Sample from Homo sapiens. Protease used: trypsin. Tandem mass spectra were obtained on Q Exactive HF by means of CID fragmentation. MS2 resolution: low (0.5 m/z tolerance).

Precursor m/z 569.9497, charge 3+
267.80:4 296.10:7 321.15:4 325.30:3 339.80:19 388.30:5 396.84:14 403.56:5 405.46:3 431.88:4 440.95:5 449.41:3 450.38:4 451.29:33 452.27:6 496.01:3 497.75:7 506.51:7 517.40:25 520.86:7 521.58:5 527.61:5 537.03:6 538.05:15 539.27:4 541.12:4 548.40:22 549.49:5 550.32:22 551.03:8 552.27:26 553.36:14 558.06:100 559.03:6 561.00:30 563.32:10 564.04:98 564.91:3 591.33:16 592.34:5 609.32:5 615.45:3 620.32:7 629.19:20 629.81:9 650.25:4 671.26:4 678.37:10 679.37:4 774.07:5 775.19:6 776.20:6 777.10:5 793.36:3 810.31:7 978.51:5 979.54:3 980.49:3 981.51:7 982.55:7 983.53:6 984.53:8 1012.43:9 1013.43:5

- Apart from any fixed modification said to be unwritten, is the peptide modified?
  Yes, the peptide bears a TMTpro tag on the N-terminus, carbamidomethylation on C4 and a TMTpro tag on K10.

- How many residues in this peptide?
  It contains 10 residues.

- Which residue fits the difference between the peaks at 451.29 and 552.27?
  The interval measures 100.98 and matches threonine (T), residue mass 101.05.

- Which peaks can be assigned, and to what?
  y1 +K(tmtpro) = 451.29, y2 +T = 552.27, y3 +G = 609.32, b2 +(tmtpro)-EE = 563.32, b3 +S = 650.25, b4 +C(cam) = 810.31, b6 +SD = 1012.43, b7^2 +S = 550.32, b9^2 +GT = 629.19, y3-18 = 591.33, y4-18 = 678.37, parent-18^3 = 564.04, y1 M+1 = 452.27, b6 M+1 = 1013.43

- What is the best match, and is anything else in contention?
  (tmtpro)-EESC(cam)SDSGTK(tmtpro) (confidence 99%)

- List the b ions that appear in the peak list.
  b2, b3, b4, b6, b7 and b9.

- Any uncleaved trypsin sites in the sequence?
  There are none.

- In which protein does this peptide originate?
  Calmodulin-regulated spectrin-associated protein 1 (CAMSAP1, Q5T5Y3), residues 1376 to 1385.